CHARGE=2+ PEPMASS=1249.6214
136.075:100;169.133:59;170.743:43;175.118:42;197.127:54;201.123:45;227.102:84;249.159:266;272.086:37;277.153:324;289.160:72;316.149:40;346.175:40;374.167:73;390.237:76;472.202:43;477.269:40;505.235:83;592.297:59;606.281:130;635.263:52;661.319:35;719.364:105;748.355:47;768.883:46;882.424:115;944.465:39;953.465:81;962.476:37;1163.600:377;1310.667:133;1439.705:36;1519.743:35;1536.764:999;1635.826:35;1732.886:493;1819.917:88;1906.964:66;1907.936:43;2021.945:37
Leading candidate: YILSDSSPVPEFPLAYLTSENR - 99%
PTMs: none
Theoretical neutral mass: 2497.2377 Da
Intensity explained: 94%
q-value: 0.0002
Protein: Carnitine O-palmitoyltransferase 2, mitochondrial (Cpt2, P52825)
Location: 275-296
Organism: Mus musculus
Neutral mass: 2497.228 Da
Interpreted peaks:
ion	m/z
y1+	175.118
y2+	289.160
y4+	505.235
y5+	606.281
y6+	719.364
y7+	882.424
y8+	953.465
y10+	1163.600
y11+	1310.667
y12+	1439.705
y13+	1536.764
y13++	768.883
y14+	1635.826
y15+	1732.886
y16+	1819.917
y17+	1906.964
b2+	277.153
b3+	390.237
b4+	477.269
b5+	592.297
b9+	962.476
y13-NH3+	1519.743
b6-H2O+	661.319
b7-H2O+	748.355
b9-H2O+	944.465
a2+	249.159
int(PV-CO)	169.133
int(PV)	197.127
int(LS)	201.123
int(PE)	227.102
int(LSD)	316.149
int(PEF)	374.167
imm. Y	136.075

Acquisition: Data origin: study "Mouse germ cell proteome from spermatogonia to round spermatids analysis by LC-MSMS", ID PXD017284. Sample organism: Mus musculus. Digestion enzyme: trypsin. Fragmentation by HCD; spectra measured on Q Exactive HF.